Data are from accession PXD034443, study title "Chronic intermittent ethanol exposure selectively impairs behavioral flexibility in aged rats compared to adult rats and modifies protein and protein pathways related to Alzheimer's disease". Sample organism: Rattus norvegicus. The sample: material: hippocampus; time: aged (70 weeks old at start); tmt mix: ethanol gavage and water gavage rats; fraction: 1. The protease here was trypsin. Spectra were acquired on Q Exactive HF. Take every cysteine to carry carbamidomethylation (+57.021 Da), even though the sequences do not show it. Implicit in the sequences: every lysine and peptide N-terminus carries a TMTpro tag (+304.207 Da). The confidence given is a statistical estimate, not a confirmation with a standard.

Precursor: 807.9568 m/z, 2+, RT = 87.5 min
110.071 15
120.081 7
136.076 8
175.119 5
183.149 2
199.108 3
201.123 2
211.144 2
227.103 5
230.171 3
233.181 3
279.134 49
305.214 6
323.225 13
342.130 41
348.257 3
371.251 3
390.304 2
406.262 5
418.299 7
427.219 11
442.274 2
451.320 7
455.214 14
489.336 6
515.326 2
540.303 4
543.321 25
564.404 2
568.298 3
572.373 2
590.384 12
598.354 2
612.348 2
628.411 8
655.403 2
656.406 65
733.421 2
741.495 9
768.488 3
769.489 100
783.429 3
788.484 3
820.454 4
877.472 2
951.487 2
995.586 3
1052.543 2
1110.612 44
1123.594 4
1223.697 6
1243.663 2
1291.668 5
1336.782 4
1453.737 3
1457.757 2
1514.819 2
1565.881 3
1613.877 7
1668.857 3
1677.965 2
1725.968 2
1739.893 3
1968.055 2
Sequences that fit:
1. THLIPEDILPY: confident
Precursor mass error: +0.1 ppm; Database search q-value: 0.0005; Residues whose order the peaks leave open: P5-E6, P10-Y11
Annotation:
imm. H 110.071
imm. Y 136.076
int. IP-CO 183.149
int. PE-CO 199.108
int. IP 211.144
int. PE 227.103
y2 279.134
cleaved tag 305.214
int. PED 342.130
b1 406.262
int. IPED 455.214
a2 515.326
b2 543.321
int. PEDIL 568.298
b8++ 612.348
a3 628.411
b3 656.406
a4 741.495
b4 769.489
b6 995.586
b7 1110.612
b8 1223.697
b9 1336.782